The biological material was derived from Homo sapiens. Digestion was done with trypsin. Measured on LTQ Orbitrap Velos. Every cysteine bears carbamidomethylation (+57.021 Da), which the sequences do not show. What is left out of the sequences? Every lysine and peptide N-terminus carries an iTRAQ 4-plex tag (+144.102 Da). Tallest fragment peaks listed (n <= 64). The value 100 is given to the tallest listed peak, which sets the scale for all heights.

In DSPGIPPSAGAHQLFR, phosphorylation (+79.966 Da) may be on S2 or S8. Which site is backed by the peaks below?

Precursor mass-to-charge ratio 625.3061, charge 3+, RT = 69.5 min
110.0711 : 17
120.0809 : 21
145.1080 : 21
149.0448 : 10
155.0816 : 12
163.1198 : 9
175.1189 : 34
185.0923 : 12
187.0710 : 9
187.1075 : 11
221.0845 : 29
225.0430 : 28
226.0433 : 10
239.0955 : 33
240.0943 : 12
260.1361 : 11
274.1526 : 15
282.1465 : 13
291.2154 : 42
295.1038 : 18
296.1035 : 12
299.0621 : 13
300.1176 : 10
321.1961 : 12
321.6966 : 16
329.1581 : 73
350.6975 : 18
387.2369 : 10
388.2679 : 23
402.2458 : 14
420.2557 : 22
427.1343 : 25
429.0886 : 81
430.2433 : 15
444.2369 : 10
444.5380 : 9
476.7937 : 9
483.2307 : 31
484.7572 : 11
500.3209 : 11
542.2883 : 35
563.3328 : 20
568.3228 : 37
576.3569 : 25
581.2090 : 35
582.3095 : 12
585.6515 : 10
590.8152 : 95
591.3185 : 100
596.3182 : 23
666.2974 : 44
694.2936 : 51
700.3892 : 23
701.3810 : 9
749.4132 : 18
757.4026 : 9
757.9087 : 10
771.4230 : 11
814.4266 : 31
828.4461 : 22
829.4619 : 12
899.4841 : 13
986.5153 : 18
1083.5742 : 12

The site that agrees with y10++ at 542.2883, y11++ at 590.8152 and b5 at 694.2936 is S2 and not S8. So it is S2: DS(ph)PGIPPSAGAHQLFR.

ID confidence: 99%
Identified fragments:
110.0711	Imm-H
120.0809	Imm-F
145.1080	tag ion
155.0816	int PG
175.1189	y1
185.0923	int PS
260.1361	b1
282.1465	int PPS
329.1581	b2-H3PO4
350.6975	y5++
427.1343	b2
483.2307	b4-H3PO4
484.7572	y9-H2O++
542.2883	y10++
563.3328	y4
581.2090	b4
590.8152	y11++
591.3185	y11++ iso1
596.3182	b5-H3PO4
666.2974	a5
694.2936	b5
700.3892	y5
701.3810	y5 iso1
771.4230	y6
828.4461	y7
829.4619	y7 iso1
899.4841	y8
986.5153	y9
1083.5742	y10